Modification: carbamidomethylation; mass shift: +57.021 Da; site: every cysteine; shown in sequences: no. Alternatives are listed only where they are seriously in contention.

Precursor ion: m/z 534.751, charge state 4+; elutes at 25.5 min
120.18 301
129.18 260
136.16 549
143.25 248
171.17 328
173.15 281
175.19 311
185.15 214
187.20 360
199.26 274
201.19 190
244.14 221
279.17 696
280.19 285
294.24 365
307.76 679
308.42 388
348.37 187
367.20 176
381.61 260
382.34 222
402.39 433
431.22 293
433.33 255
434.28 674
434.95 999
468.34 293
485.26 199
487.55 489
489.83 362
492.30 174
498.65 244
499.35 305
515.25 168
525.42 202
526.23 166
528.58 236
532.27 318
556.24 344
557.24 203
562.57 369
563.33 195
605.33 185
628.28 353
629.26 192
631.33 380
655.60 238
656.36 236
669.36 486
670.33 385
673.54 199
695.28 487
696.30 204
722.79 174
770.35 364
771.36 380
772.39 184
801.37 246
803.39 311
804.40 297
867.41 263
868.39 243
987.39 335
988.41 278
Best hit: QTLGQHDFSAGEGLYTHM(ox)K (prob. 99%)
Modified residues: oxidation on M18
Formula: C92H138N26O31S
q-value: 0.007
Residues the ladder does not order: Q1-F8, S9-E12, G13-L14, M18-K19
Peak identities: {"imm. Y": 136.16, "y5": 695.28, "y2": 294.24, "y4": 532.27, "imm. F": 120.18, "y3": 431.22, "y1-H2O": 129.18, "y7++": 433.33, "y5 iso1": 696.30, "y5++": 348.37, "y11++": 605.33, "y4-NH3": 515.25}

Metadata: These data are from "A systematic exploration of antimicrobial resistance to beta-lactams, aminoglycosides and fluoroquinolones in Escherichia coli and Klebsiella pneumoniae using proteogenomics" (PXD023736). Sample: Escherichia coli. Sample conditions: material: cell pellet; medium: Mueller-Hinton II broth; time: overnight culture. Protein cleavage by trypsin. Peptides were fragmented with HCD and the spectra were recorded on Orbitrap Fusion Lumos. MS2 resolution: low (0.5 m/z tolerance).